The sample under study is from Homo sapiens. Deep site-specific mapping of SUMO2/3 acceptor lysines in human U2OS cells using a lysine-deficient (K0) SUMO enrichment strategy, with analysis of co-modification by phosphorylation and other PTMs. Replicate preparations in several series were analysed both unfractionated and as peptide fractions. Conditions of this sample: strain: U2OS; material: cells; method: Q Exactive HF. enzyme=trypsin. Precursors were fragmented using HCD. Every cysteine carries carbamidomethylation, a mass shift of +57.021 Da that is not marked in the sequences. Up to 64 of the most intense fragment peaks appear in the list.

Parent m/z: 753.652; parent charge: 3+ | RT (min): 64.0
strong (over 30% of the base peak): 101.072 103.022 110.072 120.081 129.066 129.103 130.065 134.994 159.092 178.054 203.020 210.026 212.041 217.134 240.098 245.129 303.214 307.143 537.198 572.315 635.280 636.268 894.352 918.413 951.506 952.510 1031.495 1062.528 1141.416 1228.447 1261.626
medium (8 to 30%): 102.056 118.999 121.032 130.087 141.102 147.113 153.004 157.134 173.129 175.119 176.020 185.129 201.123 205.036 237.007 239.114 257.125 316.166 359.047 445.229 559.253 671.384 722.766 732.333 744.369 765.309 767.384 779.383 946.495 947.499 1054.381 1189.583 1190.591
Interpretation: FTRDDPWLSSCEEVDDCK
How sure: 0.99
Modifications: only the fixed ones; Explained intensity: 37%; Backbone bonds with an ion: 12 of 17; Protein's organism: Homo sapiens; Measured neutral mass: 2257.934 Da
Peak identities:
Imm-E	102.056
Imm-F	120.081
y1-18	129.103
y1-17	130.087
y1	147.113
Imm-W	159.092
y2	307.143
y4	537.198
b5	635.280
y5	636.268
b6	732.333
y6	765.309
y7	894.352
b7	918.413
b8	1031.495
y8	1054.381
y9	1141.416
y10	1228.447